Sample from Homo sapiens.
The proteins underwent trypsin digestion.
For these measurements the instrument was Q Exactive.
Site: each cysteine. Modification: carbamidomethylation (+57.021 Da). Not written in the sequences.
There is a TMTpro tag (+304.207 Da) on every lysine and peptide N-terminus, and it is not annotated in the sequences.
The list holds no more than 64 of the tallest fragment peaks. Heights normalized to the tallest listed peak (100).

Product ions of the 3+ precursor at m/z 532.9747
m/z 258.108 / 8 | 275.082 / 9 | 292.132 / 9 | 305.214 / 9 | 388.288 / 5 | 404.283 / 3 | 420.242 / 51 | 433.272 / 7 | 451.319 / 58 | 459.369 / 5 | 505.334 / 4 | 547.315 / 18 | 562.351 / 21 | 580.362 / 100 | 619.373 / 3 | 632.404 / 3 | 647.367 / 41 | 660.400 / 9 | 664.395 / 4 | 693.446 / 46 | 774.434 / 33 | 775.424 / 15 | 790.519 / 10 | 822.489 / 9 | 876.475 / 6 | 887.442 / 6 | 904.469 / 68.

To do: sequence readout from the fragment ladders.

Precursor (3+) at m/z 532.9747: neutral mass 1595.902 Da.

Stepping through the y ions from the C-terminus, beginning from water plus a proton (19.018):
y1 451.319: +432.301 = K(+304.21)
y2 580.362: +129.043 = E
y3 693.446: +113.084 = L/I
y4 822.489: +129.043 = E
MH+ minus the last y ion: 774.42 = an unresolved gap

b series | from N-terminus | start H+ (1.007):
b1 420.242: +419.235 = D with the terminal +304.21
b3 647.367: +227.125 = a mass that would fit A + R, or L/I + N, or Q + V
b4 775.424: +128.057 = Q
b5 904.469: +129.045 = E
Delta mass, final b ion to full peptide (MH+ minus water): 674.43 = an unresolved gap

These singly charged ions give only part of the sequence: D[227.125 Da]QELEK. L = Leu or Ile.

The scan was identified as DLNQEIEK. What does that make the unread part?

LN weighs 227.127, for the gap of 227.125.
Calculated mass 1595.902 Da; observed 1595.902 Da.

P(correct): 0.99
Matched peaks: 580.362 y2+, 904.469 b5+, 451.319 y1+, 420.242 b1+, 693.446 y3+, 647.367 b3+, 562.351 y2-H2O+, 775.424 b4+, 305.214 tag ion, 822.489 y4+, 258.108 internal QE, 887.442 b5-NH3+, 876.475 a5+, 505.334 a2+, 619.373 a3+